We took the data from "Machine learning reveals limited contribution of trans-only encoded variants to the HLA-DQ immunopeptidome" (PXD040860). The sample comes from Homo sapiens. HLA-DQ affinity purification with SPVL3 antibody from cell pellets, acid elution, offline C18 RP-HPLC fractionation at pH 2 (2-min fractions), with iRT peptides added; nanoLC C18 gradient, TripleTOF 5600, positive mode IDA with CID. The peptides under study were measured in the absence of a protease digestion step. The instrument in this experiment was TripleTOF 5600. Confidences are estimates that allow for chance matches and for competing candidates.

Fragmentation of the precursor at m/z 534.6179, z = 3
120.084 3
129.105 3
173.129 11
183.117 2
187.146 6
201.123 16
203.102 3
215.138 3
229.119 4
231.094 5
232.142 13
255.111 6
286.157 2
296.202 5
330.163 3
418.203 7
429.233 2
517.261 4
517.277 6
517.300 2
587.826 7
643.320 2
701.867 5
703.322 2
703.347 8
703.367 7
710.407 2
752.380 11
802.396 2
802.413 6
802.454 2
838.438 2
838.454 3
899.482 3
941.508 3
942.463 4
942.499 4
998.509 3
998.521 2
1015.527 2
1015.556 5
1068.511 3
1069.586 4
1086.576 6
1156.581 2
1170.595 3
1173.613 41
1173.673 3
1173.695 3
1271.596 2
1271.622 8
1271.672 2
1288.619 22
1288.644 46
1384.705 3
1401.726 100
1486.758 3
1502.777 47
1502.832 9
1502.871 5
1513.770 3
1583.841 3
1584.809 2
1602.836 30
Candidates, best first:
1) VTLDSAGRVWVADRG [99%]
PTMs: none | Monoisotopic mass: 1600.8322 Da | Precursor error: -0.2 ppm | Bond coverage: 11 of 14 | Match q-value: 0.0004 | Species: Homo sapiens | Neutral mass: 1600.832 Da | Residues whose order the peaks leave open: G7-R8, A12-D13, R14-G15
Peak annotations: 173.129 = a2 | 187.146 = TL-CO internal | 201.123 = b2 | 215.138 = TL internal | 229.119 = LD internal | 232.142 = y2 | 286.157 = VW internal | 296.202 = b3-H2O | 330.163 = TLD internal | 418.203 = y4 | 429.233 = b4 | 517.277 = y5 | 703.347 = y6 | 802.413 = y7 | 899.482 = b9 | 941.508 = y8-NH3 | 998.521 = y9-NH3 | 1015.556 = y9 | 1086.576 = y10 | 1156.581 = y11-NH3 | 1173.613 = y11 | 1271.622 = y12-NH3 | 1288.644 = y12 | 1384.705 = y13-NH3 | 1401.726 = y13 | 1502.777 = y14